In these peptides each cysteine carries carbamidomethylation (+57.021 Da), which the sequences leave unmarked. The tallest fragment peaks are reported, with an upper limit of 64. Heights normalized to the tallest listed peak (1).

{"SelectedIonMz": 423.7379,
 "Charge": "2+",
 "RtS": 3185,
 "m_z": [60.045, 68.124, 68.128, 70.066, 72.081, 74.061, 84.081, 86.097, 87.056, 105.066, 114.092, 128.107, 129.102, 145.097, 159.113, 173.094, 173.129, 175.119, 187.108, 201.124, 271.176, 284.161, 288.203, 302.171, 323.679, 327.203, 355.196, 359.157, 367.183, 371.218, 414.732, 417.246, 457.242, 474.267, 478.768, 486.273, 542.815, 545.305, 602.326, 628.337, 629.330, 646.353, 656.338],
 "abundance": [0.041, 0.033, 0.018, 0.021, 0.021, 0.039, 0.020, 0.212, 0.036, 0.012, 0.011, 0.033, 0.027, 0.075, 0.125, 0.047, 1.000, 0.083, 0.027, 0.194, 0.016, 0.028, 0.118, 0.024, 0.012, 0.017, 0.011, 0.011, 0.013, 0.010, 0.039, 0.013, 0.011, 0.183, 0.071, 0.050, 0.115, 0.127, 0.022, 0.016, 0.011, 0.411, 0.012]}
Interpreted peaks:
mz,ion
60.05,a1
74.06,Imm-T
86.10,Imm-L/I
173.13,a2
175.12,y1
201.12,b2
271.18,y2-17
284.16,b3-18
288.20,y2
302.17,b3
323.68,y6^2
355.20,b4-18
359.16,internal TAGE
371.22,y7-18^2
414.73,parent-18^2
417.25,y3
457.24,y4-17
474.27,y4
545.31,y5
628.34,y6-18
629.33,y6-17
646.35,y6
ID: SITAGELR
Reliability: firm
Lower-ranked matches: none in contention
Chemical formula: C35H63N11O13
Intensity explained: 76%
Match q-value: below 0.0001
Protein's organism: Staphylococcus aureus

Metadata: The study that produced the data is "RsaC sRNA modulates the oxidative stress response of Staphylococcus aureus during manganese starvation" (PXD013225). Species sampled: Staphylococcus aureus. Experimental condition: material: cytoplasmic proteins; method: label-free nanoLC-MS/MS. Proteins were digested with trypsin.